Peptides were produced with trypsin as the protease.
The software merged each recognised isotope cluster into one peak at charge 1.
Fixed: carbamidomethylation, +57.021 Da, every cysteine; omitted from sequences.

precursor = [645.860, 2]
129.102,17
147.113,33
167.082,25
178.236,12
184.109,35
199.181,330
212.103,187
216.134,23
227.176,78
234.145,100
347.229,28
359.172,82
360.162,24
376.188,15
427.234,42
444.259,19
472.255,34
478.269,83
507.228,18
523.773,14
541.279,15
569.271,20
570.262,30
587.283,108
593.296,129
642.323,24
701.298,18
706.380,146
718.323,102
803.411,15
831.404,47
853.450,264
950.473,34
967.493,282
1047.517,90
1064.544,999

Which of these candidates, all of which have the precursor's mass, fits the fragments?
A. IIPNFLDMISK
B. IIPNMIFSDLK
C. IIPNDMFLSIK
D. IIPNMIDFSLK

The answer is A, IIPNFLDMISK. The counts of b and y ions that match are 10 for A, 6 for B, 8 for C and 7 for D.

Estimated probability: 99%
Marked peaks: 1064.544: y9; 199.181: a2; 967.493: y8; 853.450: y7; 212.103: int PN; 706.380: y6; 593.296: y5; 587.283: int PNFLD; 718.323: int PNFLDM; 234.145: y2; 1047.517: y9-NH3; 478.269: y4; 359.172: int PNF; 227.176: b2; 184.109: int PN-CO; 472.255: int IPNF; 950.473: y8-NH3; 147.113: y1; 347.229: y3; 360.162: int LDM; 216.134: y2-H2O; 507.228: int FLDM; 129.102: y1-H2O; 376.188: int FLD; 523.773: y9-H2O²⁺